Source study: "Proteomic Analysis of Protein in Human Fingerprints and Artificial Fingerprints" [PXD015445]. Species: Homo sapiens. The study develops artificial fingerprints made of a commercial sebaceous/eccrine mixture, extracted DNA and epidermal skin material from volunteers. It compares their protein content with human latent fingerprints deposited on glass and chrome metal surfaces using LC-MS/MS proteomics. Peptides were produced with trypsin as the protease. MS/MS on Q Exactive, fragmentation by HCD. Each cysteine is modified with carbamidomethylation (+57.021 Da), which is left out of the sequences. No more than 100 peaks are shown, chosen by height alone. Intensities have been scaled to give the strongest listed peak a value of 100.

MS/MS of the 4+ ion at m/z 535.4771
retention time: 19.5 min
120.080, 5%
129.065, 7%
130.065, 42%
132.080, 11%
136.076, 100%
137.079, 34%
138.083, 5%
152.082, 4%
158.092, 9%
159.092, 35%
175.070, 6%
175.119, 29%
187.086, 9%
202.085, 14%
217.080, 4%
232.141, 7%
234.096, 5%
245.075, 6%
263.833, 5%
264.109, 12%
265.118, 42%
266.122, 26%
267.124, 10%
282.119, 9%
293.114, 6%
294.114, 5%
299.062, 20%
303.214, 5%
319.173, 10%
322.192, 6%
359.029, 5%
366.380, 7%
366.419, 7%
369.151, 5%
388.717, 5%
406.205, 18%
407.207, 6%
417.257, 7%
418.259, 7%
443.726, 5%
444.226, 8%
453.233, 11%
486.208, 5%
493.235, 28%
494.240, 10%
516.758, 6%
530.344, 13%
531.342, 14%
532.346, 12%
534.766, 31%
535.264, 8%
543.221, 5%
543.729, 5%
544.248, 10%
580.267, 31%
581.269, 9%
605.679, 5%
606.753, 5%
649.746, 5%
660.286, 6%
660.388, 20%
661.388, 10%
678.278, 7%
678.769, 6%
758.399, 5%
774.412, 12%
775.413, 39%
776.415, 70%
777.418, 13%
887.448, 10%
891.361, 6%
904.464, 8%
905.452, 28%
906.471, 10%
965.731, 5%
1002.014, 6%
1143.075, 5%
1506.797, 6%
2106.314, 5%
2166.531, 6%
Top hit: SGHSSSYGQHGSGSGWSSSSGR
Estimated confidence: 90%
Could also be: n/a
PTMs: none; Molecular formula: C85H123N31O35; Precursor mass error: -0.2 ppm; Matched intensity: 33%; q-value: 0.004; From protein: Hornerin (HRNR, Q86YZ3); Organism: Homo sapiens; Neutral mass: 2137.879 Da; Termini: one end was not made by the enzyme
Assigned peaks:
175.119 y1 +R
232.141 y2 +G
319.173 y3 +S
406.205 y4 +S
493.235 y5 +S
580.267 y6 +S
282.119 b3 +SGH
369.151 b4 +S
543.221 b6 +SS
891.361 b9 +YGQ
158.092 y1-NH3
264.109 b3-H2O
678.278 b15-H2O^2+
678.769 b15-NH3^2+
486.208 YGQH internal
136.076 imm. Y
159.092 imm. W
407.207 y4 isotope
494.240 y5 isotope
581.269 y6 isotope